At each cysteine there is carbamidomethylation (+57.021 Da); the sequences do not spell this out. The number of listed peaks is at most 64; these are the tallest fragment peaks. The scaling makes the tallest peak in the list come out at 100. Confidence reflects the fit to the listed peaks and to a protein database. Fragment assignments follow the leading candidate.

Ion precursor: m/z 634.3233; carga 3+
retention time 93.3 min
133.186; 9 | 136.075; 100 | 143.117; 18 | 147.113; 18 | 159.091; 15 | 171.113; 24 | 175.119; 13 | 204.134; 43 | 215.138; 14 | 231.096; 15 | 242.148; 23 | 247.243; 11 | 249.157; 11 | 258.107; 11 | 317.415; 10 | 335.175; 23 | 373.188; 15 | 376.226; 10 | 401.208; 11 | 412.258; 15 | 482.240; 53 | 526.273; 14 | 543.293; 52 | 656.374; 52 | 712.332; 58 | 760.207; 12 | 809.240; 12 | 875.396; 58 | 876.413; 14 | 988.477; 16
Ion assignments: y1 +K (147.113) | y2 +G (204.134) | y3 +M (335.175) | y4 +F (482.240) | y6 +TE (712.332) | y7 +Y (875.396) | y8 +L (988.477) | b2 +VA (171.113) | b4 +IQ (412.258) | b5 +M (543.293) | b6 +L (656.374) | b5-NH3 (526.273) | a2 (143.117) | int(TE) (231.096) | int(IQ) (242.148) | int(QE) (258.107) | int(IQM) (373.188) | Y immonium (136.075)
Interpretation: VAIQMLQELYTEFMGK 99%
PTMs: none; Monoisotopic mass: 1899.9474 Da; Protein's organism: Phaeodactylum tricornutum; Precursor neutral mass: 1899.948 Da

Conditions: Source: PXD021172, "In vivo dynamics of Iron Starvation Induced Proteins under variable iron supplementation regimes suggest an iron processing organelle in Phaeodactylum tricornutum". The sample derives from Phaeodactylum tricornutum. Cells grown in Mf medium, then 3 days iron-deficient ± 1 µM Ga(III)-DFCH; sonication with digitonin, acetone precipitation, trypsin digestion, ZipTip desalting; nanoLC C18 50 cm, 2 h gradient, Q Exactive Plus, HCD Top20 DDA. Experimental condition: material: cells. Cleaved with trypsin. Run on Q Exactive Plus.